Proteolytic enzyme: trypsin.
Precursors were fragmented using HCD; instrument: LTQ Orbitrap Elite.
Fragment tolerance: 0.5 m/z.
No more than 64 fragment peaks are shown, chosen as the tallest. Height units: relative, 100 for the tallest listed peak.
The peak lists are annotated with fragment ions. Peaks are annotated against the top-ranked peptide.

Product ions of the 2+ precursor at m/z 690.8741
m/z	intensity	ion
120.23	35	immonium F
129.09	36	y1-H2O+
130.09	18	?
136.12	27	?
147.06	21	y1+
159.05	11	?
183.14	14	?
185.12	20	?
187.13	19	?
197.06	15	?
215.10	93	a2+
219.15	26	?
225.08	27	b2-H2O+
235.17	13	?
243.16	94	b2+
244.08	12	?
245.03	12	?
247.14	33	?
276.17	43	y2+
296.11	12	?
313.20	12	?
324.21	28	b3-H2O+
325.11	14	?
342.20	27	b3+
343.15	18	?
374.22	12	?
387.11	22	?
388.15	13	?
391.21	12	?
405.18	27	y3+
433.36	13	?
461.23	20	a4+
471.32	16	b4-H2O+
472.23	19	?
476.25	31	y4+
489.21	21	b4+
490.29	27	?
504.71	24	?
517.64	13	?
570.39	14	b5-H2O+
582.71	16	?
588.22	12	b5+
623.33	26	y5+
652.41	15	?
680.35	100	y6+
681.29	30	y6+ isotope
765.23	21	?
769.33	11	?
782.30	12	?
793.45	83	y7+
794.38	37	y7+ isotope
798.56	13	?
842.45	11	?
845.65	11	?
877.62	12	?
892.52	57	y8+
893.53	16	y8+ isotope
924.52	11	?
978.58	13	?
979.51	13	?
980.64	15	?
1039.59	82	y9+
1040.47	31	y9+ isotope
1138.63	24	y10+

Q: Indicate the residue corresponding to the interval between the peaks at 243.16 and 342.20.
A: Observed difference: 99.04. Matching residue: valine (V). Residue mass: 99.07.

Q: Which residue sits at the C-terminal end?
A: K = lysine.

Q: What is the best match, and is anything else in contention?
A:
1) ELVFVLGFAEEK: 99%

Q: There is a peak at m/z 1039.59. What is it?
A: You are looking at y9+ at m/z 1039.59, which corresponds to the last 9 residues (FVLGFAEEK), charge 1+.